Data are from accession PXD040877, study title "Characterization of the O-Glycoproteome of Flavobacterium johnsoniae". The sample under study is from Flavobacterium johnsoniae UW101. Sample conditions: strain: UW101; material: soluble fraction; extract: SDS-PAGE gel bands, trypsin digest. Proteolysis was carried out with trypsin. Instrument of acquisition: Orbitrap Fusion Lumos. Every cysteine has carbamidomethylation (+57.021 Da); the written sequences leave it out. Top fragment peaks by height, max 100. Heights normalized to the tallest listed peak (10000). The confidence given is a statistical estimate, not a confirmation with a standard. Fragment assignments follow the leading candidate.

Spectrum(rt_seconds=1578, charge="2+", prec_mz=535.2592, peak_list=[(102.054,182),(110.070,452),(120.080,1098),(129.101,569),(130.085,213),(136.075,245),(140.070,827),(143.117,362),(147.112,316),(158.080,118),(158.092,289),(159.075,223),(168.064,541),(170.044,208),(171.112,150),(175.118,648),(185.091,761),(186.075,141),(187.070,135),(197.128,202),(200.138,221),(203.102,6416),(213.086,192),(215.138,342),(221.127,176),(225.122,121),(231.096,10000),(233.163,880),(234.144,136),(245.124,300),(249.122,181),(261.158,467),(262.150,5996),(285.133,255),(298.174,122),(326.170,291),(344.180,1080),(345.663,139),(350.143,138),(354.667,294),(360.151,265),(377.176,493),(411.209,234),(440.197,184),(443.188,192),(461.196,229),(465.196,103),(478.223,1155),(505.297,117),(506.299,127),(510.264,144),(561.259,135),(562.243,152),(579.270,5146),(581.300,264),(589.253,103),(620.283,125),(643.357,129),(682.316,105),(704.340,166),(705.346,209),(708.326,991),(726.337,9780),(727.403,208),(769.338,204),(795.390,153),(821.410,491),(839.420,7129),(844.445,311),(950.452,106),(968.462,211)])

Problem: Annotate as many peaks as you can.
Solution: 102.054 is immonium E, 120.080 is immonium F, 158.092 is y1-NH3, 175.118 is y1, 203.102 is a2, 213.086 is b2-H2O, 221.127 is int FT-CO, 231.096 is b2, 233.163 is int IF-CO, 245.124 is y2-NH3, 249.122 is int FT, 261.158 is int IF, 262.150 is y2, 326.170 is b3-H2O, 344.180 is b3, 354.667 is y6-H2O 2+, 360.151 is y3-NH3, 377.176 is y3, 411.209 is y7-H2O 2+, 461.196 is y4-NH3, 465.196 is int FTTD, 478.223 is y4, 561.259 is y5-H2O, 562.243 is y5-NH3, 579.270 is y5, 708.326 is y6-H2O, 726.337 is y6, 821.410 is y7-H2O, 839.420 is y7, 950.452 is y8-H2O, 968.462 is y8

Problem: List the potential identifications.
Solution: {"TEIFTTDSR": "almost certain, 99%"}

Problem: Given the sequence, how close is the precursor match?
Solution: The expected m/z is 535.2617, making the error -4.6 ppm.

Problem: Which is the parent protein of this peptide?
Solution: Periplasmic beta-glucosidase (Fjoh_3521, A5FE32), residues 374 to 382.

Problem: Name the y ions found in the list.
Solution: y1, y2, y3, y4, y5, y6, y7 and y8.